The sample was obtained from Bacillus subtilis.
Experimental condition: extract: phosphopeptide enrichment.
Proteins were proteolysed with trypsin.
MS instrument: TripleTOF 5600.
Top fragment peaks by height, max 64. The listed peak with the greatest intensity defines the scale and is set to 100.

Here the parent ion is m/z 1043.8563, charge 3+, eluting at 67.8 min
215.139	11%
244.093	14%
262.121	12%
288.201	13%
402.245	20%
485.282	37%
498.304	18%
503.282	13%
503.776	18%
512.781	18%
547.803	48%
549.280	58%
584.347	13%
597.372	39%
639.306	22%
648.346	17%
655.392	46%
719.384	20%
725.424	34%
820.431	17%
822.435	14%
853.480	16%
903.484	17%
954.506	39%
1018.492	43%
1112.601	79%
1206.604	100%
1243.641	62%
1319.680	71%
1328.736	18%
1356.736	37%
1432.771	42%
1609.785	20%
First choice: RLVEVQQTSAMLTTFNEVDM[Oxidation]TAVM[Oxidation]NLR (99%)
Modified residues: oxidation on M20 and oxidation on M24
Elemental formula: C131H221N37O45S3
Monoisotopic mass: 3128.5304 Da
Precursor mass error: +5.3 ppm
From protein: Dihydrolipoyllysine-residue succinyltransferase component of 2-oxoglutarate dehydrogenase complex (odhB, P16263)
Precursor neutral mass: 3128.547 Da
Fragment annotation:
215.139	11% LT internal
244.093	14% NE internal
262.121	12% none
288.201	13% y2
402.245	20% y3
485.282	37% y4-64
498.304	18% b4
503.282	13% none
503.776	18% none
512.781	18% none
547.803	48% b10-18(2+)
549.280	58% y4
584.347	13% y5-64
597.372	39% b5
639.306	22% none
648.346	17% y5
655.392	46% none
719.384	20% y6
725.424	34% b6
820.431	17% y7
822.435	14% none
853.480	16% b7
903.484	17% none
954.506	39% none
1018.492	43% y9-64
1112.601	79% b10
1206.604	100% none
1243.641	62% b11
1319.680	71% none
1328.736	18% a12
1356.736	37% b12
1432.771	42% none
1609.785	20% none